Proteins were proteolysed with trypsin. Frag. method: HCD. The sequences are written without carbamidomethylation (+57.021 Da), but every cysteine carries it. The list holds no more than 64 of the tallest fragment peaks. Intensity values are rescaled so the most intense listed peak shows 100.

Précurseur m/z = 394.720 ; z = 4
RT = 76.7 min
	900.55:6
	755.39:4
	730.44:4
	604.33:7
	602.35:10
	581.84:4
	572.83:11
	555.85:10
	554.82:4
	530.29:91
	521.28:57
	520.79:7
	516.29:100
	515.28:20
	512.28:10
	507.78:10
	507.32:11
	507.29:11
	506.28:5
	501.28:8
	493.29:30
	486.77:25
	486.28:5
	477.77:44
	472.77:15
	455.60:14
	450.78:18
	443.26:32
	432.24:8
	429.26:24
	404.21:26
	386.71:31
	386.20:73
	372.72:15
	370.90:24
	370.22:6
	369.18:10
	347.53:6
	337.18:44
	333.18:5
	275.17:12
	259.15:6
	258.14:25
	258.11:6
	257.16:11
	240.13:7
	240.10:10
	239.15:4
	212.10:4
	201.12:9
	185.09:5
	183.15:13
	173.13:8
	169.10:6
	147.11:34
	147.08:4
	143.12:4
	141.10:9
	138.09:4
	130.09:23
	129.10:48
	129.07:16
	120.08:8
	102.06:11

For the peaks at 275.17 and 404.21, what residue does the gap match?
With a residue mass of 129.04, glutamate (E) matches the gap of 129.04.

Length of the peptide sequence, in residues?
13 residues.

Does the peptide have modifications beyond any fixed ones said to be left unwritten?
No, none to report.

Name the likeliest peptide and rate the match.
{"RSSWRVISSIEQK": 0.99}

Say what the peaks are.
147.11 is y1 | 275.17 is y2 | 138.09 is y2(2+) | 404.21 is y3 | 259.15 is y4(2+) | 604.33 is y5 | 337.18 is b5(2+) | 386.71 is b6(2+) | 258.14 is b6(3+) | 443.26 is b7(2+) | 486.77 is b8(2+) | 530.29 is b9(2+) | 129.10 is y1-H2O | 130.09 is y1-NH3 | 257.16 is y2-H2O | 386.20 is y3-H2O | 755.39 is b6-NH3 | 477.77 is b8-H2O(2+) | 521.28 is b9-H2O(2+) | 173.13 is IS-CO internal | 201.12 is IS internal | 240.10 is EQ-H2O internal | 258.11 is EQ internal | 102.06 is imm E
Another precursor seems to contribute: APIGLKAVVGEK, 3+, precursor 394.58. Ions: 169.10 is b2 | 333.18 is y3 | 432.24 is y4 | 602.35 is y6 | 900.55 is y9